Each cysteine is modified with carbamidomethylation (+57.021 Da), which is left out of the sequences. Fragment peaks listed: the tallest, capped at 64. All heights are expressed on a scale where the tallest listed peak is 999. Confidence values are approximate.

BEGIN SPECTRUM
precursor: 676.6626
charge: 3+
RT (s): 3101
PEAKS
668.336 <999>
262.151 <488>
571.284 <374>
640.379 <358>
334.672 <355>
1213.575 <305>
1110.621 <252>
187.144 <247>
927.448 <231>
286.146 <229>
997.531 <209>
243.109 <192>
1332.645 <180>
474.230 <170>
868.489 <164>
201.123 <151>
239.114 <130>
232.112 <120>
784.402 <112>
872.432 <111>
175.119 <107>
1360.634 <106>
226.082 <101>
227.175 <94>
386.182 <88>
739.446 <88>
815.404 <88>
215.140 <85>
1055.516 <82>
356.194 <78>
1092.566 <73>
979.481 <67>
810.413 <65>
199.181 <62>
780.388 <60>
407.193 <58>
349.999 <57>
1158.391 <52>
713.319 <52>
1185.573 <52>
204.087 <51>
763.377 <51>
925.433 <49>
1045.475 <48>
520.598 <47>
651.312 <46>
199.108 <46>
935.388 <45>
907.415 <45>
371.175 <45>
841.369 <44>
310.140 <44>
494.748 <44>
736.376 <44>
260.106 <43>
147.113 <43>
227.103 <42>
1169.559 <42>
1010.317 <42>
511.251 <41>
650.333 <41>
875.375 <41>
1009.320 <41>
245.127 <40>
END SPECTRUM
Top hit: LDYLYHYLTRAEDAER
Estimated probability: 25%
Close rivals: none found
Neutral mass: 2026.966 Da
Assigned peaks: 175.12 (y1), 201.12 (a2), 286.15 (y2-H2O), 310.14 (y5++), 474.23 (y8++), 668.34 (b5), 927.45 (b15++), 1360.63 (y11)

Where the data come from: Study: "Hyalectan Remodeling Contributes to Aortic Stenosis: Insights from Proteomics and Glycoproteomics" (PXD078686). In terms of species, the sample is from Homo sapiens. The protease here was trypsin. Which instrument and fragmentation? Q Exactive HF and HCD.